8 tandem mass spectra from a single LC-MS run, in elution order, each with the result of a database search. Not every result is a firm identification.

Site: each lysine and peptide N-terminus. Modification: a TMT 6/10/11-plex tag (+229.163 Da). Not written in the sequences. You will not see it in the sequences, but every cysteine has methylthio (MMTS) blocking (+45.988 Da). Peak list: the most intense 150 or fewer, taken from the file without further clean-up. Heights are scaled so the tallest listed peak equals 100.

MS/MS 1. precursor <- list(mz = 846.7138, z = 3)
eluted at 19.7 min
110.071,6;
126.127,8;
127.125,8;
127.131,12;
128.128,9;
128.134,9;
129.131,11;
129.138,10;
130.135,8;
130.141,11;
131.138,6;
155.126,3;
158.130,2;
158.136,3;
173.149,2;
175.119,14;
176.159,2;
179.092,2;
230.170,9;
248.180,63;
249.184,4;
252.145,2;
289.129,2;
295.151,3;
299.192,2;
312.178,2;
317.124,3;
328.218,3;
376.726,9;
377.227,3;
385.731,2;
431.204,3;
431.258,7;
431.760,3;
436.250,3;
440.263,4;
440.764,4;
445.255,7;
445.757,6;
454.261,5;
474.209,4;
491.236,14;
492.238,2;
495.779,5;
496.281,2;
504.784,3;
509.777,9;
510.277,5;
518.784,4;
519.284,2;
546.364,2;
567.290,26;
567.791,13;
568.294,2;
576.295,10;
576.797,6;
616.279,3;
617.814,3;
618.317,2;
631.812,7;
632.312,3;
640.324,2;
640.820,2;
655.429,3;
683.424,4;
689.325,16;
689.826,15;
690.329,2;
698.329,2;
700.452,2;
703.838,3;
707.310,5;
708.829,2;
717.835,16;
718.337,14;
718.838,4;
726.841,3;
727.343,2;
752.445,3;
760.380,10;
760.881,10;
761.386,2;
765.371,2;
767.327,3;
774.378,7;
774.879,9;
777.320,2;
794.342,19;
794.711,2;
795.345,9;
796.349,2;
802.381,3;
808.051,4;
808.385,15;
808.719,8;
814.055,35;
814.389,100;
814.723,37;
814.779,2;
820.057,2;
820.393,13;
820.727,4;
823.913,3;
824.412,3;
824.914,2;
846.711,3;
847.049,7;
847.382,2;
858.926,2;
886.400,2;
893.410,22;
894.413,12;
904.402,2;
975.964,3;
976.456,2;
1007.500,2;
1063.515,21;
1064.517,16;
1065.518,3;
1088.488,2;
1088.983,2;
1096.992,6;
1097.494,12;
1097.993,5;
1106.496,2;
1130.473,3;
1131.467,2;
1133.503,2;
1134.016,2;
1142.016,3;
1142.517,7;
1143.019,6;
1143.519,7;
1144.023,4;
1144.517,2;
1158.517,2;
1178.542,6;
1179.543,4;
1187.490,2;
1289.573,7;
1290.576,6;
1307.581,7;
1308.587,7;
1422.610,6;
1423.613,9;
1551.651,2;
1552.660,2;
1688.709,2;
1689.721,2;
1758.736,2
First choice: not identified

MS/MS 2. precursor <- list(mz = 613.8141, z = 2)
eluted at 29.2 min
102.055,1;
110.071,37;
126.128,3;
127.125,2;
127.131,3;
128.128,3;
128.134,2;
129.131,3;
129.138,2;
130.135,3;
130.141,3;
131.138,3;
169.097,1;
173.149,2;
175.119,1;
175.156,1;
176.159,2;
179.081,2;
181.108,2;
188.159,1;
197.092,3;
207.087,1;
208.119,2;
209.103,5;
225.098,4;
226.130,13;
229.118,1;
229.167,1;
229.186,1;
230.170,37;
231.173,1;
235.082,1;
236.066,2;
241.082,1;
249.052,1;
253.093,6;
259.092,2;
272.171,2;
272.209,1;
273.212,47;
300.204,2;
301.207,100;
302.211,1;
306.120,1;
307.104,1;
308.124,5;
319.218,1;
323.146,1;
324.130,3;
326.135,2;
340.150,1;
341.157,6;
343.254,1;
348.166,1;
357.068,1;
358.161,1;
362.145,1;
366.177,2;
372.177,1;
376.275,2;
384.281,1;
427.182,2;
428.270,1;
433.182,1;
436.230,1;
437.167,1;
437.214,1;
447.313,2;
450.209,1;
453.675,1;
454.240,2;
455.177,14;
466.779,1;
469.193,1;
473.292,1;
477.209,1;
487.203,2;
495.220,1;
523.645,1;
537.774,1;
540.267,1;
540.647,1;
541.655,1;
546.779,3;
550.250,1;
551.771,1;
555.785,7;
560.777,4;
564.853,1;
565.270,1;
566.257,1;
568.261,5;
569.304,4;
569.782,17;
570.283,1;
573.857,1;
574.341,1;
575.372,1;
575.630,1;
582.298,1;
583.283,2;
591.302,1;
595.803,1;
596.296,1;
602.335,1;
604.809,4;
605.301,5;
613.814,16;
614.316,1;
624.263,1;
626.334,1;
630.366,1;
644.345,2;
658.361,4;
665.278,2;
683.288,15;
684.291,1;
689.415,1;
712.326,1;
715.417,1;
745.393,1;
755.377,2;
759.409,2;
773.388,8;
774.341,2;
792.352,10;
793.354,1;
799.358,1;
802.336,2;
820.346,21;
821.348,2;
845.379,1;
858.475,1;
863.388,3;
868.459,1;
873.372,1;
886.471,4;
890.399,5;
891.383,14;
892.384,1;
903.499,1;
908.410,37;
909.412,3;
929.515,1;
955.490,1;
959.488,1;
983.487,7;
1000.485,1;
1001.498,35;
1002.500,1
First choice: unassigned

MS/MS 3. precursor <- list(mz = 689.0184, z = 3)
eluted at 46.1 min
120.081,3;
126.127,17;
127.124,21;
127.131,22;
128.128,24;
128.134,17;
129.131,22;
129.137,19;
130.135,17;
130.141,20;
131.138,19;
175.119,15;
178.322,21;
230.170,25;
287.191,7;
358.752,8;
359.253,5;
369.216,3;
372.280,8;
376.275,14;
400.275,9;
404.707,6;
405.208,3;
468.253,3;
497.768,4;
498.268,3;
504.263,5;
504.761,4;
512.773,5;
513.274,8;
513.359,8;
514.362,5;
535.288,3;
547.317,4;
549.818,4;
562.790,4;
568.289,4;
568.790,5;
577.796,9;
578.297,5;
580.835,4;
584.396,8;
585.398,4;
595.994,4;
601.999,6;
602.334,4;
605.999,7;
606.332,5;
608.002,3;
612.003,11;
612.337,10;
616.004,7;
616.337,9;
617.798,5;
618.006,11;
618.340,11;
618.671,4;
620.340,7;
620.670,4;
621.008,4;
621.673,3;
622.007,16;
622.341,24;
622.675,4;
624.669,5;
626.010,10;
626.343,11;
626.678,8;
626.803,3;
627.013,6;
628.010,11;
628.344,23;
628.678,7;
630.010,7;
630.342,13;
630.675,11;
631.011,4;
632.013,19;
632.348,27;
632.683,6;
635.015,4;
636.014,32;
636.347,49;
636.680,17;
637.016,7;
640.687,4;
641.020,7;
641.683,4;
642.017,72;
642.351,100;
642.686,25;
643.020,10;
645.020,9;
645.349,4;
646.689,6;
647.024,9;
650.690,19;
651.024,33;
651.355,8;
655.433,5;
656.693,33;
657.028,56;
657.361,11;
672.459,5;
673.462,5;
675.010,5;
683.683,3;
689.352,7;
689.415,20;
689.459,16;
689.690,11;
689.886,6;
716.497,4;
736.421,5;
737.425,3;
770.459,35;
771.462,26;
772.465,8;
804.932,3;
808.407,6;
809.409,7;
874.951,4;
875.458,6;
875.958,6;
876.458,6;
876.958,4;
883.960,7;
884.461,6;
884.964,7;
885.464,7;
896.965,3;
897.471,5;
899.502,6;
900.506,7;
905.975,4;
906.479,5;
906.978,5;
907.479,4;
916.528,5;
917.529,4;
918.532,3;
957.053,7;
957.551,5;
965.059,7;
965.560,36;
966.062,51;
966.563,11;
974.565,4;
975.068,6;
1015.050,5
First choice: no reliable match

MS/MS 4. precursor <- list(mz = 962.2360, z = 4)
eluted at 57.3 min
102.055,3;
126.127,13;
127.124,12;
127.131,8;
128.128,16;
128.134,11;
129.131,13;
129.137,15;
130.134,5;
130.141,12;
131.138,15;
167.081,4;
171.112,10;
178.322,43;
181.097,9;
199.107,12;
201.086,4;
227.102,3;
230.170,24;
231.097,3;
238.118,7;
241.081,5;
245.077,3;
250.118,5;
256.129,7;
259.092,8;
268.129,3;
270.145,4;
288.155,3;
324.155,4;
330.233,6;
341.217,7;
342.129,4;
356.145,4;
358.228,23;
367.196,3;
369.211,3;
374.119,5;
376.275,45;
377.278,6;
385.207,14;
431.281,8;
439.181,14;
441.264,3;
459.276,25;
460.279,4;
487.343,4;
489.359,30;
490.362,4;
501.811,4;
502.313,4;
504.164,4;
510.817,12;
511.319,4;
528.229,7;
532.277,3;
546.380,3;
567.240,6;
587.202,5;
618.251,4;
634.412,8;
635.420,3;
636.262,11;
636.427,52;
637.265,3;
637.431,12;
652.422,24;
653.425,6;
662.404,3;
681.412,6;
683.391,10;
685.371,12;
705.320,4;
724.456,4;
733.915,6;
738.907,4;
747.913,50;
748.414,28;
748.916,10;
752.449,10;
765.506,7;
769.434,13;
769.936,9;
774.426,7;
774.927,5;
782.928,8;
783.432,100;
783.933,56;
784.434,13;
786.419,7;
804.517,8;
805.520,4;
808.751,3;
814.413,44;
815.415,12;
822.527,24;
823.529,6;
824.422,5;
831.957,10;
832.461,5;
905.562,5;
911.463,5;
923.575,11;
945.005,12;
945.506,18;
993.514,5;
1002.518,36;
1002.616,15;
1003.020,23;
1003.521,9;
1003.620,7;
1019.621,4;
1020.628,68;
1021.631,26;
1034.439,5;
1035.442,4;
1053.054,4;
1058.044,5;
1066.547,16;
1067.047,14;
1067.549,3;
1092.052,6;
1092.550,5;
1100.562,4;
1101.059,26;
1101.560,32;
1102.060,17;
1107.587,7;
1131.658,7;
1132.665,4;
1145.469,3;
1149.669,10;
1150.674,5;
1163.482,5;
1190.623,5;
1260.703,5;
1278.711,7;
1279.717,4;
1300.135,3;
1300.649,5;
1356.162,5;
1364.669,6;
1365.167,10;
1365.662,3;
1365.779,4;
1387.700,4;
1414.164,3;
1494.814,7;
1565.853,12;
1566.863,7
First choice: none found

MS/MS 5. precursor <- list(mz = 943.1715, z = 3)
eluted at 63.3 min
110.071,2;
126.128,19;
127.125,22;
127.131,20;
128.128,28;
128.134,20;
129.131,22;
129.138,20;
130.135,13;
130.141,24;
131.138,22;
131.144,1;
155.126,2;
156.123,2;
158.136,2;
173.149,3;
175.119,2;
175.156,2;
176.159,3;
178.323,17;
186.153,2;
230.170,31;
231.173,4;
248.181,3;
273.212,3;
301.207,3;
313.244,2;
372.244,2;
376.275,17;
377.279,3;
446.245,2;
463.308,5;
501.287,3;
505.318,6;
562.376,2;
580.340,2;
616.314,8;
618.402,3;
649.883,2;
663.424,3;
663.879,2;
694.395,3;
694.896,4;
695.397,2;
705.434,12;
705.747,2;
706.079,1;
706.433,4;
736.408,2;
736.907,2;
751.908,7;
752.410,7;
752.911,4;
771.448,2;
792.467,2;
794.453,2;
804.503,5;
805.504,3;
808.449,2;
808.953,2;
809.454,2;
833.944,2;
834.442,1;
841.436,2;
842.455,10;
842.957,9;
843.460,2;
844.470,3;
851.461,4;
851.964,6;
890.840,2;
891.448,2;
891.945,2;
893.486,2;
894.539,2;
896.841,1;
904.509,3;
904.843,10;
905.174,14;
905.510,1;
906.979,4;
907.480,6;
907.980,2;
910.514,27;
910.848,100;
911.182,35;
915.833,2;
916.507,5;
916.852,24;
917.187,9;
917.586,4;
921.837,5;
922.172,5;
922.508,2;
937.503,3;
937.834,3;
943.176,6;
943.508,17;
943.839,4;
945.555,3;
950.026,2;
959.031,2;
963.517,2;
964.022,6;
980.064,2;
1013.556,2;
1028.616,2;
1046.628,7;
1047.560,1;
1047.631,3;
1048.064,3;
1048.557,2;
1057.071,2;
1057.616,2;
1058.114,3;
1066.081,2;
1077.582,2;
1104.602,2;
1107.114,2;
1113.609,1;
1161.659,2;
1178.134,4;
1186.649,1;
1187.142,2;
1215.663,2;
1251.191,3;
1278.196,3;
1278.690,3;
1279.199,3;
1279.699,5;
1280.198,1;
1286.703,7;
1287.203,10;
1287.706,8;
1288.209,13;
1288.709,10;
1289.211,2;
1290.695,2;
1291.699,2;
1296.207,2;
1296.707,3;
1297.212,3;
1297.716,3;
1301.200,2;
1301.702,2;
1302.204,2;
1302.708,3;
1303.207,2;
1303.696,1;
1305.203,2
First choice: no reliable match

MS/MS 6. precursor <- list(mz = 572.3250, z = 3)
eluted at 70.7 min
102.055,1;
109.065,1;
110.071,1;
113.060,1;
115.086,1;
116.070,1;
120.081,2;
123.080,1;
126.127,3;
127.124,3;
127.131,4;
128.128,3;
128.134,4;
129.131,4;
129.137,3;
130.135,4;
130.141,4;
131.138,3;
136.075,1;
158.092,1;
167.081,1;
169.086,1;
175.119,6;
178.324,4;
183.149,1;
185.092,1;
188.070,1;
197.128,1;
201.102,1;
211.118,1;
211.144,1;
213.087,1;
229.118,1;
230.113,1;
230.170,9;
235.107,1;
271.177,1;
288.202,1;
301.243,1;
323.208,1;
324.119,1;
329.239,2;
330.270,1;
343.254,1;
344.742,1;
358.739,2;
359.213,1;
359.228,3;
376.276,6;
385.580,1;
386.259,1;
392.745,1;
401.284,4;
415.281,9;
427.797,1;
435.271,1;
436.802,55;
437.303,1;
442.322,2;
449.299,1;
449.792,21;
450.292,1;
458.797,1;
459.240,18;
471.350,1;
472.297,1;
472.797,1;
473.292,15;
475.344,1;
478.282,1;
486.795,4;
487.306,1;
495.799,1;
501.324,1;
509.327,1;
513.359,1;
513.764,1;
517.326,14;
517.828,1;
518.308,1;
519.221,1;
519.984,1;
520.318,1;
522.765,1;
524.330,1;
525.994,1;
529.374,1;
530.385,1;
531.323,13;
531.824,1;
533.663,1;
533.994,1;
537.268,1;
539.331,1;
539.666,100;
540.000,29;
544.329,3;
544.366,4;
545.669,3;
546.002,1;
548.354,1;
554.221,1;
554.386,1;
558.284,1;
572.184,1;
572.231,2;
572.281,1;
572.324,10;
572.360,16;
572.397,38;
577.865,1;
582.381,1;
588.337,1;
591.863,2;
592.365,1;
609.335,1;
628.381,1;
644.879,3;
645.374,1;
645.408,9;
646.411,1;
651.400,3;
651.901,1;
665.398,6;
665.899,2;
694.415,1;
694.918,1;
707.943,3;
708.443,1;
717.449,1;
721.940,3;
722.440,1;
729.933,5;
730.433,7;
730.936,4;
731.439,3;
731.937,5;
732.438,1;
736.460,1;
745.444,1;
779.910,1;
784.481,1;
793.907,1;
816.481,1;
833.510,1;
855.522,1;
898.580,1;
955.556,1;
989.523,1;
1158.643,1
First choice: VLAS[+79.9663]YARPIFLR
Confidence: 99%
Peak annotations:
- imm. F, 120.081
- reporter, 126.127
- reporter, 127.124
- reporter, 127.131
- reporter, 128.128
- reporter, 128.134
- reporter, 129.131
- reporter, 129.137
- reporter, 130.135
- reporter, 130.141
- reporter, 131.138
- imm. Y, 136.075
- y1-NH3+, 158.092
- y1+, 175.119
- internal PI-CO, 183.149
- internal PI, 211.144
- cleaved tag, 230.170
- internal YA, 235.107
- y2-NH3+, 271.177
- y2+, 288.202
- a1+, 301.243
- y5++, 323.208
- b1+, 329.239
- y6-NH3++, 392.745
- y3+, 435.271
- b2+, 442.322
- b7-H3PO4++, 486.795
- b3+, 513.359
- y8++, 518.308
- y4-NH3+, 531.323
- parent-H3PO4+++, 539.666
- parent-H3PO4+++ isotope, 540.000
- y4+, 548.354
- parent+++, 572.324
- b4-H3PO4+, 582.381
- y10-H3PO4++, 588.337
- b9-H3PO4++, 591.863
- b9-H3PO4++ isotope, 592.365
- y5-NH3+, 628.381
- y11-H3PO4++, 644.879
- y5+, 645.408
- y5+ isotope, 646.411
- b10-H3PO4++, 665.398
- b10-H3PO4++ isotope, 665.899
- b11-H3PO4++, 721.940
- b11-H3PO4++ isotope, 722.440
- b5-H3PO4+, 745.444
- y6-NH3+, 784.481
- b6-H3PO4+, 816.481
- y7-NH3+, 855.522

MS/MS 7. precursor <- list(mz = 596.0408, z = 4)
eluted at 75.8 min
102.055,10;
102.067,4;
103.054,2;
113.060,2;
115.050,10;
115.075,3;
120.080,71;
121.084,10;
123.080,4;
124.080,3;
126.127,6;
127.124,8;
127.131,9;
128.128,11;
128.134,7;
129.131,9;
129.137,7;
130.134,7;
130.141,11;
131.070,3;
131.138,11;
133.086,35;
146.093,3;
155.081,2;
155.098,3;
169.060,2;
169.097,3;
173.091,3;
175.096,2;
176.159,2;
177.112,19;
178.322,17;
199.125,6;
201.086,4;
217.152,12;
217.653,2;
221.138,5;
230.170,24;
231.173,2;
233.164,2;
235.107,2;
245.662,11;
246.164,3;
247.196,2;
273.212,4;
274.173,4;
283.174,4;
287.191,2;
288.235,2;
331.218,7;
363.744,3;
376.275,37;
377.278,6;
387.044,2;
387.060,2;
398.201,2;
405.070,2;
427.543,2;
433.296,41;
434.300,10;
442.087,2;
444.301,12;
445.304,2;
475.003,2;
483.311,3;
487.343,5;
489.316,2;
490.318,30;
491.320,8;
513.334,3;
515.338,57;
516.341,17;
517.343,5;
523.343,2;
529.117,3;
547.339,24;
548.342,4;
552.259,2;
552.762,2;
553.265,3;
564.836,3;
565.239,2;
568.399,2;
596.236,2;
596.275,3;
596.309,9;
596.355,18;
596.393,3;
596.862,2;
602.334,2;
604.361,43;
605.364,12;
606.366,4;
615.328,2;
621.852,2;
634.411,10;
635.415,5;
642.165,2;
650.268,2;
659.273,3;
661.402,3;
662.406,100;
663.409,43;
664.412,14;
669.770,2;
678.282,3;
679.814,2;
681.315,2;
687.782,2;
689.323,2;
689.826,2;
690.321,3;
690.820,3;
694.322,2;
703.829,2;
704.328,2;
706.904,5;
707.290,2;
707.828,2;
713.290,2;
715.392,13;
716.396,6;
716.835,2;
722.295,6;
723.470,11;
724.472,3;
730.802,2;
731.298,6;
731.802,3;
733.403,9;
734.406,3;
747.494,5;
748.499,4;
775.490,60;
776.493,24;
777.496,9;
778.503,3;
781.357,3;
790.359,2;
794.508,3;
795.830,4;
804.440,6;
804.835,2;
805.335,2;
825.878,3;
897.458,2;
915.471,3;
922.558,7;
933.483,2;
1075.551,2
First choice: none found

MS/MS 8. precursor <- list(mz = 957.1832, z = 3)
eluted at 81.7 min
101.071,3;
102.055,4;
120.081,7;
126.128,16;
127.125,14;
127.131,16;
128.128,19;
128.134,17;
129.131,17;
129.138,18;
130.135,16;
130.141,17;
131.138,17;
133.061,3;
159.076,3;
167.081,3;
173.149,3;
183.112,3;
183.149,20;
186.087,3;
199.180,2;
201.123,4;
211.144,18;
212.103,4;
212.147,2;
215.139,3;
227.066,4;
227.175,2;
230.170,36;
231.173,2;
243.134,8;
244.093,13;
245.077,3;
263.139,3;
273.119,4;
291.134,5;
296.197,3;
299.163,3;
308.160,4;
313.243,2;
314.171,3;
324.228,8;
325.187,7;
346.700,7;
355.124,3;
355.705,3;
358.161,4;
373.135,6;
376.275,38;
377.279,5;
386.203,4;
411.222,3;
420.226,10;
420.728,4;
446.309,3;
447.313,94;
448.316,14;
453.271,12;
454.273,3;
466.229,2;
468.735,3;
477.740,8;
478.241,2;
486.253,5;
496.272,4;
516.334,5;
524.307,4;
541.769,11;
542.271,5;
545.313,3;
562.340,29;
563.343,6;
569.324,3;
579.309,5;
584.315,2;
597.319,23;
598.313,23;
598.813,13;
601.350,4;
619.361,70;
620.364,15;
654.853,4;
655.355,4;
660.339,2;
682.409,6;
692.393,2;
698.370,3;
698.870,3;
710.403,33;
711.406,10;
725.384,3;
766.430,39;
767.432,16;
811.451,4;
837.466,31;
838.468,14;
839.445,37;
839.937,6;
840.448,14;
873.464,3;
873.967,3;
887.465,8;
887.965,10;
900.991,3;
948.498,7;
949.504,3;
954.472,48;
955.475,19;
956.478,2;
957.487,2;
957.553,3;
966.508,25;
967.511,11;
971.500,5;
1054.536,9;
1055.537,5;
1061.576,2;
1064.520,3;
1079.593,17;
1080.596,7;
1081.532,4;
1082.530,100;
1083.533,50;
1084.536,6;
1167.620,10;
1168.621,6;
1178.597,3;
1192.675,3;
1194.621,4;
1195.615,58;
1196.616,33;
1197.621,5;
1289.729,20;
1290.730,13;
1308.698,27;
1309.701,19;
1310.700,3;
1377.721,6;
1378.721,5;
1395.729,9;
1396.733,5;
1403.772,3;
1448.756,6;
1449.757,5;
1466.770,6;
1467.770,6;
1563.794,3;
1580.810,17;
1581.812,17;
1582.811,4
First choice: no confident match

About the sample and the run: The sample derives from Mus musculus. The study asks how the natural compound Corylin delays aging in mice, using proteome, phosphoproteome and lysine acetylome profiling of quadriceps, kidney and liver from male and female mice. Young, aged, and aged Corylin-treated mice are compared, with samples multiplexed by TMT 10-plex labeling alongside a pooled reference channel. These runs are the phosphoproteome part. Tissue proteins extracted, trypsin digested, TMT 10-plex labeled and pooled; acetyl-lysine immunoaffinity enrichment, then TiO2 phosphopeptide enrichment of flow-through; 2D nanoLC-MS/MS on Dionex UltiMate 3000 with Orbitrap Fusion Lumos, MS2 quantification. Recorded for this sample: strain: C57BL/6J; material: quadriceps muscle; extract: TiO2 phosphopeptide enrichment (acetyl-lysine flow-through); sex: female; mixed groups: young, aged, aged + Corylin, pooled reference. Protease for the digest: trypsin. Which instrument? Orbitrap Fusion Lumos.